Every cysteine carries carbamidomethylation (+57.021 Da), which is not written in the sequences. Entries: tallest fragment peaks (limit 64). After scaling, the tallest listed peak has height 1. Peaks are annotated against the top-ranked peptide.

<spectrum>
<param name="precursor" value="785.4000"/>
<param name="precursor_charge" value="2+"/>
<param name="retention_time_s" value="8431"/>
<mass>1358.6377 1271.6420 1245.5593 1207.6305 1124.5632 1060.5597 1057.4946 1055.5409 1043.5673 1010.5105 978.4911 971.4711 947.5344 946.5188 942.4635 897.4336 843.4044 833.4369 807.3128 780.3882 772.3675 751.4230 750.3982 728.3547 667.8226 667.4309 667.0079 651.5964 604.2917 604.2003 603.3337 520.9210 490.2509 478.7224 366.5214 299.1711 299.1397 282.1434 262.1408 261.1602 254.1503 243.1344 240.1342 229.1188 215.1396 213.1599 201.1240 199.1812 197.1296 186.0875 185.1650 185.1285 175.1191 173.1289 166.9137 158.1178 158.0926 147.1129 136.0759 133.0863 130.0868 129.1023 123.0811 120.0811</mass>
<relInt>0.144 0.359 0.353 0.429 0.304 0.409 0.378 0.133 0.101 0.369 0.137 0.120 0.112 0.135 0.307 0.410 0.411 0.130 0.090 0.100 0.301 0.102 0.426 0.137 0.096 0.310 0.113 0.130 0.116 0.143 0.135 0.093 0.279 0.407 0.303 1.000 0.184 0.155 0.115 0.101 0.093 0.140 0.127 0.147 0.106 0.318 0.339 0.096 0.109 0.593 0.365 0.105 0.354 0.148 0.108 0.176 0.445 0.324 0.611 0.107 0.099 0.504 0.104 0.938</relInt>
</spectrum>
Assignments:
y1 +K 147.1129
y2 +D 262.1408
y4 +DL 490.2509
y5 +L 603.3337
y6 +F 750.3982
y7 +M[+15.9949] 897.4336
y8 +L 1010.5105
y9 +N 1124.5632
y10 +F 1271.6420
b2 +NA 186.0875
b3 +L 299.1711
y1-H2O 129.1023
y1-NH3 130.0868
y7-CH4SO 833.4369
y8-CH4SO 946.5188
y9-CH4SO 1060.5597
y10-CH4SO 1207.6305
b3-NH3 282.1434
a2 158.0926
imm. F 120.0811
Leading candidate: NALFNLM[+15.9949]FLDLDK, probability 90%
Chemical formula: C72H112N16O21S
Calculated monoisotopic mass: 1568.7909 Da
Matched intensity: 47%
Bonds covered: 10 of 12

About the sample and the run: The sample analysed here came from Homo sapiens. Conditions of this sample: run type: fraction series; strain: HEK293; material: cells; dose: 25 µg peptide; fraction: 02. Protein cleavage by trypsin. Precursors were fragmented using HCD.